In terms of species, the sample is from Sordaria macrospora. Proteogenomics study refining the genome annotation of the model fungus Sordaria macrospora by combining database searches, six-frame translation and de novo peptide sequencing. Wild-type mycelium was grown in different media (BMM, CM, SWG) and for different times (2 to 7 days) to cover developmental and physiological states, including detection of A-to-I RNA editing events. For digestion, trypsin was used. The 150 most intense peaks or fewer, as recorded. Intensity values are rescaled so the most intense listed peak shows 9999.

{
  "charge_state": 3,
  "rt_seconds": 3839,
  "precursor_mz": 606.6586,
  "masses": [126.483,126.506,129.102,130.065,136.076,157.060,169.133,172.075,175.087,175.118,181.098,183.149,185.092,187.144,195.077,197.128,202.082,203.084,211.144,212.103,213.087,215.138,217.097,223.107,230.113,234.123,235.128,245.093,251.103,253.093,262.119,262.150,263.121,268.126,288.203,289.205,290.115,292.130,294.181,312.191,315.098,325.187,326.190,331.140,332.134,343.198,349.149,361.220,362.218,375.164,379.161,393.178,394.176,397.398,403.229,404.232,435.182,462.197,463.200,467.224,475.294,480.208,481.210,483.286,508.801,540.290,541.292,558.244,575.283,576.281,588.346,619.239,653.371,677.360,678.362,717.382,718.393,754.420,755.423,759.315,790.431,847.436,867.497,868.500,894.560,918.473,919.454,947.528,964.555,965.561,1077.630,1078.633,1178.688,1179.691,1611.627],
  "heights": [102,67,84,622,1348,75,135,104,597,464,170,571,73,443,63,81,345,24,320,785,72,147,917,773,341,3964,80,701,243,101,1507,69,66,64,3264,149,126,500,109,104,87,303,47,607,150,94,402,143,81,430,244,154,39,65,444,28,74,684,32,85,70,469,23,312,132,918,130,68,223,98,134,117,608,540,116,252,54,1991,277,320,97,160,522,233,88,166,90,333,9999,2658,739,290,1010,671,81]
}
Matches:
1. NFSYQTLPITIHDIR	99%
Mods: none
Elemental formula: C83H128N22O24
Monoisotopic mass: 1816.9472 Da
Intensity explained: 84%
Bond coverage: 12 of 14
From protein: 7alpha-cephem-methoxylase P8 chain (SMACR_02342, A0A8S8ZXA4)
Location: 51-65
Taxon: Sordaria macrospora
Neutral mass: 1816.954 Da
Order not shown by the fragments: N1-F2, Y4-Q5
Peak assignments:
175.118 y(1)
288.203 y(2)
403.229 y(3)
540.290 y(4)
653.371 y(5)
754.420 y(6)
867.497 y(7)
964.555 y(8)
1077.630 y(9)
1178.688 y(10)
262.119 b(2)
349.149 b(3)
947.528 y(8)-17
245.093 b(2)-17
331.140 b(3)-18
234.123 a(2)
183.149 internal-LP-28
187.144 internal-TL-28
197.128 internal-TL-18
211.144 internal-LP
212.103 internal-QT-18
215.138 internal-TL
223.107 internal-SY-28
230.113 internal-QT
251.103 internal-SY
253.093 internal-HD
292.130 internal-YQ
294.181 internal-TLP-18
312.191 internal-TLP
325.187 internal-QTL-18
343.198 internal-QTL
375.164 internal-YQT-18
379.161 internal-SYQ
393.178 internal-YQT
467.224 internal-TIHD
480.208 internal-SYQT
677.360 internal-PITIHD
136.076 Imm-Y
235.128 a(2) 13C
263.121 b(2) 13C
289.205 y(2) 13C
326.190 internal-QTL-18 13C
404.232 y(3) 13C
481.210 internal-SYQT 13C
541.292 y(4) 13C
678.362 internal-PITIHD 13C
755.423 y(6) 13C
868.500 y(7) 13C
965.561 y(8) 13C
1078.633 y(9) 13C
1179.691 y(10) 13C